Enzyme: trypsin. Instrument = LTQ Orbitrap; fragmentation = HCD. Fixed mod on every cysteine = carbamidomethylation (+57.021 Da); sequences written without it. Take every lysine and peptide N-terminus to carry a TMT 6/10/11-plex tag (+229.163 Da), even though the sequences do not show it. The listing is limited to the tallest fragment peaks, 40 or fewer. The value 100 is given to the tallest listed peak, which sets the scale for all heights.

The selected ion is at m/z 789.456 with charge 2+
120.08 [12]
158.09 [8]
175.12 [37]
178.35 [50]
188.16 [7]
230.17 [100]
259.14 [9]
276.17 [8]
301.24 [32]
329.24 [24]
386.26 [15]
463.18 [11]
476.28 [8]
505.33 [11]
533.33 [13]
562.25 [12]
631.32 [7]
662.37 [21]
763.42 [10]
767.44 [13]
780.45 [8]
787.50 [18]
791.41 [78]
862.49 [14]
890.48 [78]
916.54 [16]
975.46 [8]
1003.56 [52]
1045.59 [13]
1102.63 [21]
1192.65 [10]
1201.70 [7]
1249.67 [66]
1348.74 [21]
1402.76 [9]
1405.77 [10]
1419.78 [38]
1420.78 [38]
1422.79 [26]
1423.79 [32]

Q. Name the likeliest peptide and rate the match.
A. VGFEEVIVVTTR
Confidence: firm, 99%
Other possibilities: nothing close

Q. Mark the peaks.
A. 175.12 y(1), 276.17 y(2), 476.28 y(4), 787.50 y(7), 916.54 y(8), 1045.59 y(9), 1192.65 y(10), 1249.67 y(11), 329.24 b(1), 386.26 b(2), 533.33 b(3), 662.37 b(4), 791.41 b(5), 890.48 b(6), 1003.56 b(7), 1102.63 b(8), 1201.70 b(9), 158.09 y(1)-NH3, 259.14 y(2)-NH3, 301.24 a(1), 505.33 a(3), 763.42 a(5), 862.49 a(6), 780.45 precursor-H2O²⁺, 463.18 int(GFEE), 120.08 Imm-F, 230.17 intact tag

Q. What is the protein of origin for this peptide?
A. Translation initiation factor eIF2B subunit gamma (EIF2B3, Q9NR50, Homo sapiens), residues 46 to 57.

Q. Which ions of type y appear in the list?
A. y1, y2, y4, y7, y8, y9, y10 and y11.

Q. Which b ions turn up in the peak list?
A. b1, b2, b3, b4, b5, b6, b7, b8 and b9.

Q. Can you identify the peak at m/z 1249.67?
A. m/z 1249.67 is labelled y(11), which refers to the last 11 residues (GFEEVIVVTTR), charge 1+.